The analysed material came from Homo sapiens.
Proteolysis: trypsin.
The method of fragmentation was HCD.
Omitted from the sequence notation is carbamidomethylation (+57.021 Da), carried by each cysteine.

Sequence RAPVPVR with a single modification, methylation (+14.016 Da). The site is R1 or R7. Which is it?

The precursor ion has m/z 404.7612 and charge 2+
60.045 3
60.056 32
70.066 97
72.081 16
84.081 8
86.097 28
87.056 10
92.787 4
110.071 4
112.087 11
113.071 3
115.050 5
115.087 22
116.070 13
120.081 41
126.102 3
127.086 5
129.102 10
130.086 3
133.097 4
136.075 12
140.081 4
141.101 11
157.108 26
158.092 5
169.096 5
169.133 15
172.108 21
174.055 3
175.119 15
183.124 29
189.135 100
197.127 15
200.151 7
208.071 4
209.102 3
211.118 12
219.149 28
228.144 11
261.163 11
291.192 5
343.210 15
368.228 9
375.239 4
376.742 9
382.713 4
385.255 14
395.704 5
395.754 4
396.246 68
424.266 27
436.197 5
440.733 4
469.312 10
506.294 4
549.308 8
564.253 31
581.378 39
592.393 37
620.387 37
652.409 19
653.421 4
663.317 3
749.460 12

The site is R7, that is, RAPVPVR[Methyl]. Putting the modification on R7 matches y1 at 189.135, y5 at 581.378 and b6 at 620.387; putting it on R1 does not.

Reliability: very likely
Interpreted peaks: 70.066 = immonium P, 72.081 = immonium V, 112.087 = immonium R-NH3, 141.101 = internal AP-CO, 169.096 = internal AP, 169.133 = internal PV-CO, 172.108 = y1-NH3, 189.135 = y1, 197.127 = internal PV, 200.151 = a2, 211.118 = b2-NH3, 228.144 = b2, 261.163 = b5++, 291.192 = y5++, 368.228 = y3-NH3, 385.255 = y3, 395.754 = prec-H2O++, 396.246 = prec-NH3++, 424.266 = b4, 581.378 = y5, 592.393 = a6, 620.387 = b6, 652.409 = y6